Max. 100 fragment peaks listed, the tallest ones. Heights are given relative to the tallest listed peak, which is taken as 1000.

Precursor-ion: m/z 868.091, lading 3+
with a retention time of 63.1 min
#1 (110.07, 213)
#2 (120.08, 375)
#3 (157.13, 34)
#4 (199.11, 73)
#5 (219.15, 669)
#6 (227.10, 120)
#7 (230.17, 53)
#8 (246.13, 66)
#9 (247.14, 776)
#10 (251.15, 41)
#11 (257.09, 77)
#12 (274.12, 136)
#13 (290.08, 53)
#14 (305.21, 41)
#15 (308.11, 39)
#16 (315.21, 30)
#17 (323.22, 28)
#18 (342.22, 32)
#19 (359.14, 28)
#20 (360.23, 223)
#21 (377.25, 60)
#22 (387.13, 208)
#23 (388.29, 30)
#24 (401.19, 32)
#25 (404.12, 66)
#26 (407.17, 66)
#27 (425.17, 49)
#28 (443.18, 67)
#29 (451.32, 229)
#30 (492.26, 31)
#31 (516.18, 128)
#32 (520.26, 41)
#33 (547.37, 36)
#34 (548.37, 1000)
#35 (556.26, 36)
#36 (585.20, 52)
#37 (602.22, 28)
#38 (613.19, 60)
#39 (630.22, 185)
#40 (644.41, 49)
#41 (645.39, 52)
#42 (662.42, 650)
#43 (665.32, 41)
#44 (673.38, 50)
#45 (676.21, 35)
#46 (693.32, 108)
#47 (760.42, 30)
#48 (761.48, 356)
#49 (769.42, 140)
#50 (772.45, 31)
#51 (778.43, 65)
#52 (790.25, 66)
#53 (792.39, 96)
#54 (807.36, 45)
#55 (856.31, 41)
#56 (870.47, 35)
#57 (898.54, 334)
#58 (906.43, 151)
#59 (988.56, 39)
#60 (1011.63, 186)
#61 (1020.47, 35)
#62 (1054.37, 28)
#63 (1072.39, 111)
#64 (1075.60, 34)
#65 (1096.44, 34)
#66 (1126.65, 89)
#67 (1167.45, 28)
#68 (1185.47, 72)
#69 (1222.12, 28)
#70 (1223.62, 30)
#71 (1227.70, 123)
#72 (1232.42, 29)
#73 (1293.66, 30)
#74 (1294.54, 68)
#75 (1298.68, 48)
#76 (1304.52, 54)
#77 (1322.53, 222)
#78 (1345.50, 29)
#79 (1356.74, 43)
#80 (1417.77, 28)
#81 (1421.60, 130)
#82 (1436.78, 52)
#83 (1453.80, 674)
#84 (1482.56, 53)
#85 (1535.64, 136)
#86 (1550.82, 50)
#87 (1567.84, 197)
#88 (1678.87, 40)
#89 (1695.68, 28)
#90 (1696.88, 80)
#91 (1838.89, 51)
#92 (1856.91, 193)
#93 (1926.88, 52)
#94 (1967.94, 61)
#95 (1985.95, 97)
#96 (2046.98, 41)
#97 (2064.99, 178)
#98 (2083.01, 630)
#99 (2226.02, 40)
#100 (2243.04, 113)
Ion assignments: 451.32 y1 +K[TMTpro]; 548.37 y2 +P; 662.42 y3 +N; 761.48 y4 +V; 898.54 y5 +H; 1011.63 y6 +L; 1126.65 y7 +D; 1227.70 y8 +T; 1356.74 y9 +E; 1453.80 y10 +P; 1567.84 y11 +N; 1696.88 y12 +E; 1856.91 y13 +C[Carbamidomethyl]; 1985.95 y14 +E; 2083.01 y15 +P; 2243.04 y16 +C[Carbamidomethyl]; 247.14 b2 +FV; 360.23 b3 +L; 520.26 b4 +C[Carbamidomethyl]; 644.41 y3-H2O; 645.39 y3-NH3; 1436.78 y10-NH3; 1550.82 y11-NH3; 1678.87 y12-H2O; 1838.89 y13-H2O; 1967.94 y14-H2O; 2064.99 y15-H2O; 2226.02 y16-NH3; 342.22 b3-H2O; 219.15 a2; 492.26 a4; 199.11 internal-PE-CO; 227.10 internal-PE; 246.13 internal-LC[Carbamidomethyl]-CO; 251.15 internal-LH; 274.12 internal-LC[Carbamidomethyl]; 290.08 internal-EC[Carbamidomethyl]; 387.13 internal-C[Carbamidomethyl]PE; 404.12 internal-C[Carbamidomethyl]EN; 443.18 internal-PETD; 516.18 internal-PEC[Carbamidomethyl]E; 556.26 internal-PETDL; 630.22 internal-PEC[Carbamidomethyl]EN; 693.32 internal-PETDLH; 110.07 imm H; 120.08 imm F; 305.21 intact tag
Sequence: FVLC[Carbamidomethyl]PEC[Carbamidomethyl]ENPETDLHVNPK[TMTpro] (99%)
Molecular formula: C107[13C]7H177N27[15N]2O36S2
Calculated mass: 2601.2528 Da
Bonds covered: 17 of 18
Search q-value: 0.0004
Protein's organism: Rattus norvegicus
Measured neutral mass: 2601.251 Da

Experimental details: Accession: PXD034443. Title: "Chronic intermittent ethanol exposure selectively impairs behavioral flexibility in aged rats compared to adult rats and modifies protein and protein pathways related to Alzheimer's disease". The material is from Rattus norvegicus. Sample conditions: material: hippocampus; time: young adult (8 weeks old at start); tmt mix: ethanol gavage and water gavage rats; fraction: 15. Digestion: trypsin. Data acquired on Q Exactive HF.